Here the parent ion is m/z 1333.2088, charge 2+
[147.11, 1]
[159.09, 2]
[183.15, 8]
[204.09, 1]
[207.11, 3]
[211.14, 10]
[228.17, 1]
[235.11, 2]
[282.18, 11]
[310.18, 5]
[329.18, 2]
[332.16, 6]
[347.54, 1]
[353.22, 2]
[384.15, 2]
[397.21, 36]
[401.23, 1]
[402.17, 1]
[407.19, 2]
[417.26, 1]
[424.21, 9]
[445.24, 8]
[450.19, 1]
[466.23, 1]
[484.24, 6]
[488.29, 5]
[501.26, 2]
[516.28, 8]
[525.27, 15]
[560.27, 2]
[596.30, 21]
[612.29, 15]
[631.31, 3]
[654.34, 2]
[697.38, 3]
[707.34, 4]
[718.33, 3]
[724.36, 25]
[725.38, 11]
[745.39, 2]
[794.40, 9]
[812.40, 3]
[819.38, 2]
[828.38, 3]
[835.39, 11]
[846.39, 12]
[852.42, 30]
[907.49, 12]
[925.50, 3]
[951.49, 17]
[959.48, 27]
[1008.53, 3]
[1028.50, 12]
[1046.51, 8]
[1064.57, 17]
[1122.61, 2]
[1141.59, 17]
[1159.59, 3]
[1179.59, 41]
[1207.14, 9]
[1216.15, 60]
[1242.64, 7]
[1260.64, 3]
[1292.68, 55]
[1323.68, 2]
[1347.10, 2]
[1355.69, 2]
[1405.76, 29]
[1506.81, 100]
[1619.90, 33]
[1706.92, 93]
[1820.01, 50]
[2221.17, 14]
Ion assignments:
y1 +K 147.11
y2 +Y 310.18
y3 +N 424.21
y4 +T 525.27
y5 +A 596.30
y6 +Q 724.36
y7 +Q 852.42
y8 +V 951.49
y9 +L 1064.57
y10 +D 1179.59
y11 +L 1292.68
y12 +I 1405.76
y13 +T 1506.81
y14 +I 1619.90
y15 +S 1706.92
y16 +L 1820.01
y20 2221.17
y22++ +PL 1216.15
b2 +AY 235.11
b3 +P 332.16
b4 +L 445.24
b5 +A 516.28
b6 +D 631.31
b7 +S 718.33
b8 +Q 846.39
b9 +L 959.48
b10 +S 1046.51
b11 +I 1159.59
b12 +T 1260.64
y3-NH3 407.19
y6-NH3 707.34
y7-NH3 835.39
y22-H2O++ 1207.14
b8-H2O 828.38
b10-H2O 1028.50
b11-H2O 1141.59
b12-H2O 1242.64
a2 207.11
a5 488.29
int. PL-CO 183.15
int. PL 211.14
int. PLA 282.18
int. SQL 329.18
int. PLAD 397.21
int. PLADS 484.24
int. PLADSQ 612.29
Best candidate: AYPLADSQLSITILDLVQQATNYK
Confidence in the match: 99%
Modifications: none | Molecular formula: C120H193N29O39 | Error: +0.7 ppm | Explained intensity: 92% | Backbone bonds with an ion: 22 of 23 | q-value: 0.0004 | Measured neutral mass: 2664.403 Da

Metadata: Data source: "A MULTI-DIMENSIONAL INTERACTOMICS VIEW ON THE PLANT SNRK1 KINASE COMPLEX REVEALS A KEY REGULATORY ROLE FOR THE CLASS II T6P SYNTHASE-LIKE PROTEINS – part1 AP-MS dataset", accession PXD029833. Source species: Arabidopsis thaliana. The proteins had been digested by trypsin.